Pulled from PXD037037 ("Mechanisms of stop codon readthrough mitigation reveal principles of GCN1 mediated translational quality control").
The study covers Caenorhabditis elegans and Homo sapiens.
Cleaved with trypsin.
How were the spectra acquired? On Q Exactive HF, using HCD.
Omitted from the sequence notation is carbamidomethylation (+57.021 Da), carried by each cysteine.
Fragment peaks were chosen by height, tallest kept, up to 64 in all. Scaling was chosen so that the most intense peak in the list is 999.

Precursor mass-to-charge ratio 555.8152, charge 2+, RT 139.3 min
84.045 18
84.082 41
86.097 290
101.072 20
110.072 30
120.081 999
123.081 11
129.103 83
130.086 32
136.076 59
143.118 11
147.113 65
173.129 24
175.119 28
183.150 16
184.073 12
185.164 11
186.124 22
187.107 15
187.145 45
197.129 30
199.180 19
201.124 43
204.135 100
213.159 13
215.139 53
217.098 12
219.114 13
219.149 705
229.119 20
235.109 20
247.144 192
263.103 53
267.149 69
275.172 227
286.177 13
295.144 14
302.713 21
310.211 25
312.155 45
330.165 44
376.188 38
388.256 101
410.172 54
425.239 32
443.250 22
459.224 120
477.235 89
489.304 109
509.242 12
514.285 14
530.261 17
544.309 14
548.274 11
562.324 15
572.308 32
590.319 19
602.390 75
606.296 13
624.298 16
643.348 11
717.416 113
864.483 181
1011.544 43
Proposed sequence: VFFDITIAGK
Estimated probability: 0.99
PTMs: none; Precursor error: +3.4 ppm; Intensity explained: 86%; Bonds covered: 9 of 9; Species: Caenorhabditis elegans; Observed mass: 1109.616 Da
Peak identities: 84.082 imm K-NH3; 86.097 imm L/I; 120.081 imm F; 129.103 y1-H2O; 130.086 y1-NH3; 147.113 y1; 186.124 y2-H2O; 187.107 y2-NH3; 187.145 int IT-CO; 197.129 int IT-H2O; 201.124 int DI-CO; 204.135 y2; 215.139 int IT; 219.149 a2; 229.119 int DI; 235.109 int FD-CO; 247.144 b2; 263.103 int FD; 267.149 int FF-CO; 275.172 y3; 286.177 int TIA; 295.144 int FF; 312.155 int DIT-H2O; 330.165 int DIT; 376.188 int FDI; 388.256 y4; 410.172 int FFD; 443.250 int DITI; 477.235 int FDIT; 489.304 y5; 509.242 b4; 602.390 y6; 717.416 y7; 864.483 y8; 1011.544 y9